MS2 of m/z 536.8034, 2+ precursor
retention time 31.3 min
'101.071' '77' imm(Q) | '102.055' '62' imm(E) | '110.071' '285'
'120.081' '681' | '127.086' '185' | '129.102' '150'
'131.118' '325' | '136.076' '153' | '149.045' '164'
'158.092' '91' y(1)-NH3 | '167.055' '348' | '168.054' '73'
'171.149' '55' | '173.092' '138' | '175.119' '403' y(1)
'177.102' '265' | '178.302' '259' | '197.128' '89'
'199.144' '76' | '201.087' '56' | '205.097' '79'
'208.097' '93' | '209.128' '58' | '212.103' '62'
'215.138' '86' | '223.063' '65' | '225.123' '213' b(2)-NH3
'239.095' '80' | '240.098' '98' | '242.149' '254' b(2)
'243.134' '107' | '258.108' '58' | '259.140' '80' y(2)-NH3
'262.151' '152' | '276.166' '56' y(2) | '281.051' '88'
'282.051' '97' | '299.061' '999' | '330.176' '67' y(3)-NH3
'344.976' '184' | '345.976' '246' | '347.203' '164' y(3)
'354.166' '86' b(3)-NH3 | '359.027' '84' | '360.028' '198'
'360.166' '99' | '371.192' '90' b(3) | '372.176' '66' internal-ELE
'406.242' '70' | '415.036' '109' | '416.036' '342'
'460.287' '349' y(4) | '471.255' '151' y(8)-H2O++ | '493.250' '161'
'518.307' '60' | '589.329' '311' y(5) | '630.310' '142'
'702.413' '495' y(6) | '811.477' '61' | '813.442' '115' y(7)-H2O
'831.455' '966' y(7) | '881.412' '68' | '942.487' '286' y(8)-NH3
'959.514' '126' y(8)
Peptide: LQELELATR
Posterior probability: 0.99
Mods: none
Formula: C46H81N13O16
Calculated mass: 1071.5924 Da
Share of listed intensity explained: 38%
Bonds covered: 8 of 8
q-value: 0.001
Protein match: Mitochondrial ribosomal protein S28 (O3P69_003810, A0AAW0UE85)
Protein positions: 136-144
Protein's organism: Scylla paramamosain

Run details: Sample species: Scylla paramamosain. Digestion of the proteins employed trypsin. Tandem mass spectra were obtained on Orbitrap Fusion Lumos by means of HCD fragmentation.